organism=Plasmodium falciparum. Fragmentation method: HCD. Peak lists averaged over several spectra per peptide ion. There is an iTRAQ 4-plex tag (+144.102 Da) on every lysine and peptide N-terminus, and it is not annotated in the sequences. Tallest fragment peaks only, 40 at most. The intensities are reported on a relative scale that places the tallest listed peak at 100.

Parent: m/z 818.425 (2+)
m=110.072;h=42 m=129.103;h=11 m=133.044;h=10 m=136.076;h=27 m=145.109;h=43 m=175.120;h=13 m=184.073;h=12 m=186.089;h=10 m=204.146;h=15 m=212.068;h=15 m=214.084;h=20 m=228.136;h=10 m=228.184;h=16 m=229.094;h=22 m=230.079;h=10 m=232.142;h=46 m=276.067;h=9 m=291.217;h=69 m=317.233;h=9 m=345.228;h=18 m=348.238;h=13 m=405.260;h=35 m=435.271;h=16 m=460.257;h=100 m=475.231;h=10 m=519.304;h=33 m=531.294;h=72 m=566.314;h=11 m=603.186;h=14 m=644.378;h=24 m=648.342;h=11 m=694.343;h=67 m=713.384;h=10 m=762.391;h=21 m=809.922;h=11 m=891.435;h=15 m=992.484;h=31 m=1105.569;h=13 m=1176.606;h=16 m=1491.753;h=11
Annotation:
* 291.217 = y1
* 405.260 = y2
* 519.304 = y3
* 648.342 = y4
* 762.391 = y5
* 891.435 = y6
* 992.484 = y7
* 1105.569 = y8
* 1176.606 = y9
* 232.142 = b1
* 345.228 = b2
* 460.257 = b3
* 531.294 = b4
* 644.378 = b5
* 694.343 = y11-NH3²⁺
* 204.146 = a1
* 317.233 = a2
* 809.922 = p-NH3²⁺
* 229.094 = int NN
* 145.109 = cleaved tag
Assignment: SIDALTENENNK
Confidence in the match: confident
Mods: only the fixed ones; Chemical formula: C62[13C]6H114N18[15N]2O26; Matched intensity: 70%; Cleavages seen: 11 of 11; Order not fixed by the main ion series: none